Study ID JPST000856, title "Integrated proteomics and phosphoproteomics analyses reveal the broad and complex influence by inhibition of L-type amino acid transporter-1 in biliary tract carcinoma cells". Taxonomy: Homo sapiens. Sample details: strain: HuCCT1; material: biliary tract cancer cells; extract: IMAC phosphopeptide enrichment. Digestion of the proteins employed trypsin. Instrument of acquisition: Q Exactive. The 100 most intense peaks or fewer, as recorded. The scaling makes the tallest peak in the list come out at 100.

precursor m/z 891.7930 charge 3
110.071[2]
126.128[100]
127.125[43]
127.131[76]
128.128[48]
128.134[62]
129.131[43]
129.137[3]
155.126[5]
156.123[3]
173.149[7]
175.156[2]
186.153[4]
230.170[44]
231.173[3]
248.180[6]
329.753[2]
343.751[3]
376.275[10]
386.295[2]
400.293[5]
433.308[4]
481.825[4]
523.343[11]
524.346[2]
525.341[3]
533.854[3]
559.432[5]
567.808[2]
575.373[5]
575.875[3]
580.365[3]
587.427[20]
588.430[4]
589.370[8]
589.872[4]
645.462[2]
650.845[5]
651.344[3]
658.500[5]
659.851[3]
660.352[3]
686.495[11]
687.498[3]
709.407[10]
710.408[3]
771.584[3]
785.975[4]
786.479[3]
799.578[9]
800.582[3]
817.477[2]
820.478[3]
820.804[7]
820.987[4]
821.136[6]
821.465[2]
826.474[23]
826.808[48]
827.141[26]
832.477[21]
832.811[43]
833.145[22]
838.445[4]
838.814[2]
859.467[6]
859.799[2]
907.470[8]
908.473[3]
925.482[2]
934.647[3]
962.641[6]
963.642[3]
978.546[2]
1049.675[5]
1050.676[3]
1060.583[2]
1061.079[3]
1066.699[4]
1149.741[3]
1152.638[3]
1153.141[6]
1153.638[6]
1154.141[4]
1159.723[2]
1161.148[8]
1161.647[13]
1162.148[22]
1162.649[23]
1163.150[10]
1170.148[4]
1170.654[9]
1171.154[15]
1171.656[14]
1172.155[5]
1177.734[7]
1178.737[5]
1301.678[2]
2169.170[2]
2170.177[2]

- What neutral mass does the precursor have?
  Subtract 1.00728 from the m/z and multiply the result by 3: 2672.357 Da.

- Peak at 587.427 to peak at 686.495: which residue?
  The gap comes to 99.068. The residue that fits is valine (V), residue mass 99.068.

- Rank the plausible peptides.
  [+229.1629]-K[+229.1629]VIYSQPS[+79.9663]ARS[+79.9663]EGEFK[+229.1629] (confidence 0.98)

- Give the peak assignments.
  reporter ion at 126.128, reporter ion at 127.125, reporter ion at 127.131, reporter ion at 128.128, reporter ion at 128.134, reporter ion at 129.131, reporter ion at 129.137, cleaved tag at 230.170, cleaved tag iso1 at 231.173, b2(2+) at 343.751, y1 at 376.275, b3(2+) at 400.293, b4(2+) at 481.825, y2 at 523.343, y2 iso1 at 524.346, b5(2+) at 525.341, a1 at 559.432, y8-98(2+) at 567.808, b6-18(2+) at 580.365, b1 at 587.427, b1 iso1 at 588.430, b6(2+) at 589.370, b6(2+) iso1 at 589.872, a2 at 658.500, b2 at 686.495, b2 iso1 at 687.498, y4 at 709.407, y4 iso1 at 710.408, a3 at 771.584, b10-98(2+) at 785.975, b10-98(2+) iso1 at 786.479, b3 at 799.578, b3 iso1 at 800.582, y5 at 838.445, y6-98 at 907.470, y6-98 iso1 at 908.473, a4 at 934.647, b4 at 962.641, b4 iso1 at 963.642, b5 at 1049.675, b5 iso1 at 1050.676, a6 at 1149.741, b6-18 at 1159.723, b6 at 1177.734, b6 iso1 at 1178.737

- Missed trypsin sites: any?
  2 skipped, after K1 and R10.

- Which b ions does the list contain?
  b1, b2, b3, b4, b5 and b6.

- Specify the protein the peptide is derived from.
  Junctional adhesion molecule A (F11R, Q9Y624), residues 277 to 292.